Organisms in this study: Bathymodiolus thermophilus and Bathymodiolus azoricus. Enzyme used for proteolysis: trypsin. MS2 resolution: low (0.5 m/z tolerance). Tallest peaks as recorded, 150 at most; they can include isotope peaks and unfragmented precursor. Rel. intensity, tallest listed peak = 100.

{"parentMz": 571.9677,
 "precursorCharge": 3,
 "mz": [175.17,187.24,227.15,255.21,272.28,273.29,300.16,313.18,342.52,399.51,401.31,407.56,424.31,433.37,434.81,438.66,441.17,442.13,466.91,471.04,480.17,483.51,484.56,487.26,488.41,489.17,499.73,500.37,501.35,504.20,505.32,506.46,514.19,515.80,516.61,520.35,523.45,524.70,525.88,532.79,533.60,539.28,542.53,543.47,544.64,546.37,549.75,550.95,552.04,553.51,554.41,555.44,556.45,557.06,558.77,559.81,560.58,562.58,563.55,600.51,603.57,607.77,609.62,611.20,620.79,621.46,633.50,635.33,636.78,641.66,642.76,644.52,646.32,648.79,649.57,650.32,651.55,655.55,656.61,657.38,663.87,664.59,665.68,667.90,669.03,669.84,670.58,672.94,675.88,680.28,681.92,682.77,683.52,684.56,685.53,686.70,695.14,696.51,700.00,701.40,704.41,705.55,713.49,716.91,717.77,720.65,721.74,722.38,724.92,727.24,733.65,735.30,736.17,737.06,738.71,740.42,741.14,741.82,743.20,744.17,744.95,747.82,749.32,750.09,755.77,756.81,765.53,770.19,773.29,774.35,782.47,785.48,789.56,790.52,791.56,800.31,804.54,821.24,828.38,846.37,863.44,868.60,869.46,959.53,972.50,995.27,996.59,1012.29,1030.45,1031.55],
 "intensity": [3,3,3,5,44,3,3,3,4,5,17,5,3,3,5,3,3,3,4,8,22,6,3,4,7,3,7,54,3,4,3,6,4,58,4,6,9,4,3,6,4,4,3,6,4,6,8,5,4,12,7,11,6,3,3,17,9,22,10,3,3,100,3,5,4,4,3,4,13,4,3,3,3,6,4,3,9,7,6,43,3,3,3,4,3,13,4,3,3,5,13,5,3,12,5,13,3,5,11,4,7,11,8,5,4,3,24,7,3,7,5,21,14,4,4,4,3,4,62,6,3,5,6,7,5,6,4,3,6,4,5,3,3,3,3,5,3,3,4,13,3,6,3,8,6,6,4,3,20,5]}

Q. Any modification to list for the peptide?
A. Yes. To be listed: oxidation on M1.

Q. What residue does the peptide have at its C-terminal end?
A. That is arginine (R).

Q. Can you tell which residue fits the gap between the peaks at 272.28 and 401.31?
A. A residue mass of 129.04, that of glutamate (E), matches the observed gap of 129.03.

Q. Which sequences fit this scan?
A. {"M(+15.99)EFPEPVIALAVEPR": "confident"}

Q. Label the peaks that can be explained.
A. y1 (175.17), y2 (272.28), y3 (401.31), b8++ (480.17), y4 (500.37), y4 M+1 (501.35), b9++ (515.80), y5-H2O (553.51), b11++ (607.77), b5 (650.32), b12++ (657.38), y6 (684.56), y6 M+1 (685.53), b13++ (721.74), b7 (846.37), y8 (868.60), y8 M+1 (869.46), b8 (959.53), b9 (1030.45), b9 M+1 (1031.55)

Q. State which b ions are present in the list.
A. b5, b7, b8, b9, b11, b12 and b13.

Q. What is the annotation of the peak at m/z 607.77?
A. m/z 607.77 is due to b11++, that is, the first 11 residues (MEFPEPVIALA), charge 2+.